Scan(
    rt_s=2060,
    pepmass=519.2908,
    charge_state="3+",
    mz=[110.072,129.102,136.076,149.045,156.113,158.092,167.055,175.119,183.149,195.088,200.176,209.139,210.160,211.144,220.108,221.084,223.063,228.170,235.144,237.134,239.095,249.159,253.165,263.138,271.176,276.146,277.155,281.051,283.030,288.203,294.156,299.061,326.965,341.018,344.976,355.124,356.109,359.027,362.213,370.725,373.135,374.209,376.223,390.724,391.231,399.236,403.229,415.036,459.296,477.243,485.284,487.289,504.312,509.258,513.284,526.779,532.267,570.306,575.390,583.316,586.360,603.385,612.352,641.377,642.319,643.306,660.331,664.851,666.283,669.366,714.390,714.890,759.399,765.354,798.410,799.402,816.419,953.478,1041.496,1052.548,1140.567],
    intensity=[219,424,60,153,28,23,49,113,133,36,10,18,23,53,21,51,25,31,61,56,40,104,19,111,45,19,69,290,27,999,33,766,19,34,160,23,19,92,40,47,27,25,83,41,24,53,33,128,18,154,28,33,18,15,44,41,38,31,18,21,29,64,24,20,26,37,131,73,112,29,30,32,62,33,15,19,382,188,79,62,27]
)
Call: KVYIVHGVQEDLR
How sure: very high, 99%
Could also be: none
Mass error: -0.8 ppm; Cleavages seen: 12 of 12; Precursor neutral mass: 1554.851 Da; Stretches of unproven order: none
Peak labels: 110.072 Imm-H; 136.076 Imm-Y; 158.092 y1-NH3; 175.119 y1; 195.088 internal HG; 200.176 a2; 209.139 internal VH-CO; 210.160 b2-H2O; 211.144 b2-NH3; 228.170 b2; 235.144 internal VY-CO; 237.134 internal VH; 249.159 internal YI-CO; 263.138 internal VY; 271.176 y2-NH3; 277.155 internal YI; 288.203 y2; 294.156 internal VHG; 355.124 internal QED-H2O; 362.213 b6-NH3^2; 370.725 b6^2; 373.135 internal QED; 374.209 b3-NH3; 376.223 internal VYI; 390.724 b7-NH3^2; 391.231 b3; 399.236 b7^2; 403.229 y3; 477.243 y8^2; 487.289 b4-NH3; 504.312 b4; 513.284 parent-H2O^3; 526.779 y9^2; 532.267 y4; 575.390 a5; 583.316 y10^2; 586.360 b5-NH3; 603.385 b5; 642.319 y5-H2O; 643.306 y5-NH3; 660.331 y5; 664.851 y11^2; 714.390 y12^2; 714.890 y12^2+i; 759.399 y6; 798.410 y7-H2O; 816.419 y7; 953.478 y8; 1052.548 y9

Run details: The biological material was derived from Homo sapiens. Fragmentation: HCD.